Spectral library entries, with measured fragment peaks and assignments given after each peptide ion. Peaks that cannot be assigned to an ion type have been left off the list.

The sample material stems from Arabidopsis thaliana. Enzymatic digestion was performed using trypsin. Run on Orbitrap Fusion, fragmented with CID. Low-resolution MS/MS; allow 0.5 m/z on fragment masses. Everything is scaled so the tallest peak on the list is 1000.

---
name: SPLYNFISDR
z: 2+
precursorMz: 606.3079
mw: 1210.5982
msms:
- [915.3, 188, "y7 M+1"]
- [914.4, 636, "y7"]
- [751.4, 832, "y6"]
- [637.3, 217, "y5"]
- [597.3, 1000, "precursor-H2O 2+"]
- [562.9, 560, "y9 2+"]
- [490.3, 379, "y4"]
- [461.2, 275, "b4"]
- [433.2, 166, "a4"]
- [377.2, 176, "y3"]
- [298.2, 208, "b3"]
Reliability: high, 99%